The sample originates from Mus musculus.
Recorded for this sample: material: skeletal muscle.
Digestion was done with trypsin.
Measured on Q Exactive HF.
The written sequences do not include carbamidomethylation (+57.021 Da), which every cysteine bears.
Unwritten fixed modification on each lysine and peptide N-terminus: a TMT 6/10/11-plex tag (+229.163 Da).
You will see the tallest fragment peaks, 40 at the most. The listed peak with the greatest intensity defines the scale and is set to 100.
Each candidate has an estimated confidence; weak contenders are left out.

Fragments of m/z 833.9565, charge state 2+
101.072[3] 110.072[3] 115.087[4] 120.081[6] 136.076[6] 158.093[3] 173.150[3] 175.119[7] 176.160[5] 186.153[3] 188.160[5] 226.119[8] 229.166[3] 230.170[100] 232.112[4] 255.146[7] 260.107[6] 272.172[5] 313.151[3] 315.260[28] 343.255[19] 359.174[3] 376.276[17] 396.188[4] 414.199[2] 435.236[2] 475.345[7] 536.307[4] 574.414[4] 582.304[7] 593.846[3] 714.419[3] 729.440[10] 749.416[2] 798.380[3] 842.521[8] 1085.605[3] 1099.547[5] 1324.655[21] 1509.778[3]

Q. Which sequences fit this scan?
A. IPQSTLSEFYPR
Confidence in the match: 99%

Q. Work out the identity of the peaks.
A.
ion	m/z
immonium Q	101.072
immonium F	120.081
immonium Y	136.076
y1-NH3	158.093
y1	175.119
cleaved tag	230.170
y2-NH3	255.146
y2	272.172
int PQS	313.151
a1	315.260
b1	343.255
int PQST	414.199
y3	435.236
y4	582.304
y6	798.380
b8	1085.605
y9	1099.547
y11	1324.655

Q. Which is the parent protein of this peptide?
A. V-type proton ATPase subunit B, brain isoform (Atp6v1b2, P62814), residues 495 to 506.

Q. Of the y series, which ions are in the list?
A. y1, y2, y3, y4, y6, y9 and y11.

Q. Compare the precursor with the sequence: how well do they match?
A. Referenced to the computed m/z of 833.9537, the error is +3.3 ppm.

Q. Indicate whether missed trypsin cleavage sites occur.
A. There are none.